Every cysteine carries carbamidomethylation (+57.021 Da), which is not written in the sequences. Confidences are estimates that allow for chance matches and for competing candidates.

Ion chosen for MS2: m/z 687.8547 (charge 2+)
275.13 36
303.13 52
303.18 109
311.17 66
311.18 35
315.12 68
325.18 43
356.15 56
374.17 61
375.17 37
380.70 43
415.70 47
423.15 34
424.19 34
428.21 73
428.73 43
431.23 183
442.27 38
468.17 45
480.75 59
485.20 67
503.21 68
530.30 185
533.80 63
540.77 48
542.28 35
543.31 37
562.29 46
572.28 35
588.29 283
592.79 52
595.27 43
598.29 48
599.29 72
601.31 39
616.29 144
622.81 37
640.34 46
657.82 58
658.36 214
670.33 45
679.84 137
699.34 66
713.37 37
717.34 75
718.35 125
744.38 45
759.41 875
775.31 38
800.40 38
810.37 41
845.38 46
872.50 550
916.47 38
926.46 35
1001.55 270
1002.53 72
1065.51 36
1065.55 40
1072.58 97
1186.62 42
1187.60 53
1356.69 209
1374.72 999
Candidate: STNAELTQVQQR, secure
Calculated mass: 1373.6899 Da | Precursor error: +3.6 ppm | Intensity explained: 52% | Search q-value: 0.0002 | Measured neutral mass: 1373.695 Da | Residues the ladder does not order: S1-T2, Q11-R12
Identified fragments: a3 = 275.13; b3 = 303.13; y2 = 303.18; b4-H2O = 356.15; b4 = 374.17; y3 = 431.23; b5-H2O = 485.20; b5 = 503.21; y4 = 530.30; a6 = 588.29; b6-H2O = 598.29; b6 = 616.29; y5 = 658.36; b7-H2O = 699.34; b7 = 717.34; y6 = 759.41; b8 = 845.38; y7 = 872.50; b9-H2O = 926.46; y8 = 1001.55; y9 = 1072.58; y10 = 1186.62

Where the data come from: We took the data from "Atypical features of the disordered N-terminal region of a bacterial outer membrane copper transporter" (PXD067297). The biological material was derived from Caulobacter vibrioides NA1000. Experimental condition: strain: NA1000; medium: PYE. Proteins were cut into peptides with trypsin. Measured on timsTOF Pro.